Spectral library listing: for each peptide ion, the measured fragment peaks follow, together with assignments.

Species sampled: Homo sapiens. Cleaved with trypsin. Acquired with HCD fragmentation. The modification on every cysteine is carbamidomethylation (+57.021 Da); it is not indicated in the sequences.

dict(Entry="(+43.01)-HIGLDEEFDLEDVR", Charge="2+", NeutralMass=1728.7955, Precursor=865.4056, peak_mz=[120.080, 129.102, 136.075, 138.066, 147.112, 153.077, 158.056, 158.092, 175.119, 178.134, 181.072, 200.139, 223.155, 226.118, 228.098, 243.145, 249.134, 251.150, 257.160, 260.197, 266.161, 268.128, 271.140, 274.187, 277.130, 290.161, 294.156, 306.156, 308.172, 334.151, 341.182, 342.177, 344.156, 351.177, 372.187, 389.215, 393.261, 419.240, 447.234, 488.309, 491.225, 508.251, 536.284, 562.262, 601.394, 631.340, 691.305, 746.370, 848.430, 849.413, 893.438, 1007.466, 1022.478, 1094.484, 1133.525, 1151.519, 1241.571, 1266.547, 1379.634, 1388.635, 1413.643, 1436.653, 1438.678, 1549.738], rel=[6, 8, 6, 4, 6, 32, 9, 6, 42, 6, 54, 4, 45, 5, 10, 5, 14, 22, 7, 4, 6, 4, 20, 100, 8, 5, 15, 5, 5, 42, 7, 17, 6, 15, 4, 8, 4, 7, 8, 4, 15, 4, 6, 12, 4, 26, 4, 6, 11, 5, 14, 4, 16, 11, 6, 20, 6, 22, 13, 6, 4, 47, 5, 16], label=["F immonium", "", "", "", "", "a1", "", "y1-NH3", "y1", "", "b1", "", "", "", "", "", "", "", "y2-NH3", "", "a2", "", "", "y2", "", "", "b2", "", "", "", "", "", "", "b3", "y3-NH3", "y3", "", "", "", "", "", "", "", "", "", "y5", "", "y6", "", "", "y7", "", "y8", "", "", "y9", "", "y10", "y11", "", "", "y12", "", "y13"])
Posterior probability: 99%

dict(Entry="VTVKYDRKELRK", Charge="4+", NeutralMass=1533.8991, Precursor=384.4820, peak_mz=[120.081, 128.107, 129.102, 130.087, 136.075, 145.097, 147.113, 167.056, 173.092, 173.128, 201.123, 225.042, 237.991, 239.095, 277.184, 281.980, 282.960, 288.204, 295.103, 299.062, 328.191, 340.177, 351.225, 402.906, 406.726, 406.904, 412.578, 415.272, 416.294, 430.914, 435.199, 436.585, 436.917, 437.241, 439.922, 442.247, 445.601, 447.922, 461.236, 464.609, 469.255, 472.785, 473.284, 473.611, 474.257, 479.283, 479.618, 482.610, 482.945, 490.268, 491.782, 509.765, 519.290, 527.299, 545.312, 545.806, 550.227, 554.316, 603.852, 609.356, 609.854, 618.363, 654.372, 667.900], rel=[4, 9, 42, 4, 6, 11, 4, 4, 8, 59, 17, 12, 4, 12, 3, 7, 5, 3, 12, 5, 4, 4, 3, 3, 9, 12, 16, 10, 5, 3, 3, 15, 19, 9, 4, 21, 24, 6, 5, 5, 15, 6, 9, 10, 7, 89, 93, 11, 12, 12, 28, 4, 4, 9, 8, 9, 4, 85, 6, 8, 10, 100, 5, 6], label=["", "", "y1-H2O", "y1-NH3", "Y immonium", "", "y1", "", "", "a2", "b2", "", "", "", "y6^3", "", "", "", "", "", "", "", "", "", "", "", "y9^3", "y6^2", "y3", "", "YDR internal", "", "", "", "", "", "y10^3", "", "", "", "", "y7^2", "", "", "", "y11^3", "y11^3+i", "", "", "", "", "", "", "", "y8-H2O^2", "y8-NH3^2", "", "y8^2", "", "y9-H2O^2", "y9-NH3^2", "y9^2", "", "y10^2"])
Posterior probability: 99%

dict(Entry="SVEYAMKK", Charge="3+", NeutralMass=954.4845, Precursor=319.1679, peak_mz=[101.071, 102.055, 104.053, 110.071, 114.091, 120.081, 127.085, 129.092, 129.102, 130.086, 133.127, 136.075, 137.105, 137.116, 141.102, 147.112, 155.127, 159.112, 175.118, 181.138, 185.126, 187.107, 187.143, 197.127, 201.123, 202.085, 207.112, 209.092, 215.139, 229.118, 235.108, 238.159, 239.146, 242.150, 247.107, 257.196, 260.141, 265.117, 266.157, 275.102, 275.206, 278.153, 289.160, 295.181, 346.138, 348.190, 364.149, 376.193, 394.247, 396.696, 403.722, 406.246, 420.199, 422.198, 426.221, 432.232, 434.732, 445.207, 477.284, 508.282, 615.277, 623.278, 640.346, 769.384], rel=[5, 10, 7, 4, 13, 2, 2, 2, 57, 10, 5, 43, 3, 21, 5, 13, 6, 100, 2, 2, 6, 10, 32, 4, 10, 5, 2, 2, 5, 5, 2, 2, 2, 2, 33, 6, 8, 19, 2, 5, 18, 2, 4, 5, 7, 5, 2, 28, 2, 4, 2, 15, 14, 2, 13, 4, 1, 3, 28, 2, 10, 2, 13, 4], label=["", "E immonium", "M immonium", "", "", "", "", "", "y1-H2O", "y1-NH3", "", "Y immonium", "", "", "", "y1", "", "a2", "", "", "", "b2", "", "", "VE-CO internal", "", "YA-CO internal", "", "", "VE internal", "YA internal", "", "y4^2", "", "", "y2-H2O", "MK internal", "", "", "", "y2", "", "", "", "EYA-H2O internal", "", "EYA internal", "y6-H2O^2", "", "", "", "y3", "", "", "y7-NH3^2", "", "y7^2", "", "y4", "", "", "", "y5", "y6"])
Posterior probability: 99%

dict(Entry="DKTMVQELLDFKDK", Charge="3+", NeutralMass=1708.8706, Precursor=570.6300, peak_mz=[101.072, 102.056, 104.054, 110.072, 120.082, 129.103, 130.066, 130.087, 136.076, 147.113, 157.098, 159.092, 173.129, 175.120, 189.088, 197.129, 199.181, 201.124, 205.101, 209.093, 215.140, 217.083, 226.119, 228.135, 229.119, 233.096, 241.083, 244.130, 244.166, 258.110, 262.140, 269.156, 276.172, 288.204, 345.178, 352.178, 383.212, 390.236, 414.236, 416.698, 476.219, 537.305, 557.278, 559.298, 559.795, 575.288, 619.311, 652.332, 654.329, 703.347, 726.429, 733.884, 735.422, 765.417, 814.376, 815.368, 827.467, 832.389, 878.502, 945.473, 989.535, 1007.543, 1118.584, 1135.608], rel=[19, 22, 8, 12, 48, 100, 9, 15, 43, 25, 15, 16, 9, 15, 9, 7, 12, 15, 14, 14, 9, 7, 30, 12, 9, 17, 9, 21, 10, 10, 18, 7, 12, 14, 9, 7, 10, 18, 7, 7, 20, 39, 9, 8, 10, 27, 7, 71, 7, 15, 10, 15, 11, 76, 9, 8, 10, 34, 32, 11, 7, 26, 8, 8], label=["Q immonium", "E immonium", "M immonium", "", "F immonium", "y1-H2O", "", "y1-NH3", "", "y1", "", "", "", "", "", "", "", "LD-CO internal", "TM-CO internal", "", "", "", "b2-H2O", "VQ internal", "LD internal", "TM internal", "", "b2", "", "QE internal", "y2", "y4^2", "FK internal", "", "b3", "b6^2", "y6^2", "y3", "", "b7^2", "b4", "y4", "b5-H2O", "y9-H2O^2", "y9-NH3^2", "b5", "", "y5", "", "b6", "", "y12^2", "", "y6", "b7-H2O", "b7-NH3", "", "b7", "y7", "b8", "y8-H2O", "y8", "y9-NH3", "y9"])
Posterior probability: 99%

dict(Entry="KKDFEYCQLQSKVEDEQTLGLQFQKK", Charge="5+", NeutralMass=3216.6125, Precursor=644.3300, peak_mz=[101.071, 102.055, 117.102, 120.081, 129.102, 133.043, 136.076, 147.113, 181.097, 187.144, 211.107, 216.134, 228.134, 235.107, 242.150, 244.165, 275.207, 289.096, 383.691, 392.205, 406.203, 424.753, 481.295, 486.218, 494.731, 523.275, 531.818, 550.247, 550.334, 606.789, 626.670, 640.925, 641.125, 641.325, 641.527, 648.335, 661.367, 663.353, 663.684, 669.358, 669.690, 676.651, 678.393, 707.050, 717.882, 735.378, 743.733, 744.065, 747.348, 749.736, 767.378, 782.405, 791.477, 803.080, 811.399, 831.938, 834.447, 846.428, 848.498, 935.493, 939.502, 961.582, 1062.629, 1063.548], rel=[53, 23, 16, 66, 79, 29, 100, 22, 14, 13, 16, 16, 53, 14, 20, 19, 18, 19, 16, 45, 18, 32, 21, 20, 14, 14, 19, 22, 31, 16, 14, 20, 32, 30, 13, 23, 14, 22, 48, 13, 20, 15, 30, 39, 14, 26, 17, 39, 14, 24, 13, 16, 13, 29, 18, 22, 15, 19, 88, 28, 16, 24, 13, 45], label=["Q immonium", "E immonium", "", "F immonium", "b2^2", "C(cam) immonium", "Y immonium", "y1", "", "", "", "SK internal", "", "", "QL internal", "", "y2", "CQ internal", "", "", "b6^2", "y7^2", "y8^2", "b7^2", "", "", "y9^2", "b8^2", "y4", "b9^2", "y16^3", "prec-NH3^5", "prec-NH3^5+i", "prec-NH3^5+2i", "prec-NH3^5+3i", "b5", "y5-NH3", "", "", "y17^3", "y17^3+i", "b16^3", "y5", "y18^3", "y12^2", "", "", "", "", "y19^3", "", "y13^2", "y6", "y20^3", "b6", "y14^2", "", "", "y7", "", "y16^2", "y8", "y9", ""])
Posterior probability: 99%

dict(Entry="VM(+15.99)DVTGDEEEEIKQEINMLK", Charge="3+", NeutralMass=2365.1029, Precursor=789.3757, peak_mz=[110.071, 120.081, 129.102, 130.086, 136.076, 147.113, 155.118, 166.086, 173.129, 175.119, 183.113, 187.108, 199.071, 201.087, 215.102, 217.082, 228.134, 230.085, 245.077, 247.111, 258.145, 259.093, 260.197, 263.070, 270.145, 274.103, 298.140, 306.156, 314.171, 316.150, 334.151, 359.174, 362.138, 378.177, 386.203, 391.238, 403.145, 433.211, 449.212, 461.207, 486.290, 488.289, 499.288, 505.281, 618.362, 643.219, 661.229, 747.407, 816.905, 857.450, 858.436, 875.464, 902.936, 944.953, 953.457, 1003.562, 1060.496, 1116.635, 1128.623, 1199.651, 1245.681, 1374.710, 1375.713, 1503.748], rel=[7, 7, 28, 16, 8, 30, 9, 100, 9, 6, 15, 14, 7, 11, 10, 5, 7, 8, 8, 30, 6, 8, 21, 28, 7, 14, 19, 7, 8, 6, 6, 6, 58, 12, 6, 9, 10, 13, 11, 11, 11, 11, 6, 14, 7, 6, 5, 10, 8, 8, 8, 16, 14, 7, 19, 22, 8, 10, 6, 5, 10, 5, 6, 5], label=["", "", "y1-H2O", "y1-NH3", "", "y1", "", "", "", "", "b2-CH4SO", "DV-CO internal", "", "", "DV internal", "DE-CO internal", "IN internal", "", "DE internal", "b2", "VTG internal", "EE internal", "y2", "M(+15.99)D internal", "", "TGD internal", "b3-CH4SO", "", "", "DVT internal", "", "INM internal", "b3", "", "KQE internal", "y3", "TGDE internal", "a4", "", "b4", "", "", "EIKQ internal", "y4", "y5", "", "", "y6", "y13^2", "y7-H2O", "y7-NH3", "y7", "y15^2", "y16-NH3^2", "y16^2", "y8", "y18^2", "y9", "", "", "y10", "", "", ""])
Posterior probability: 99%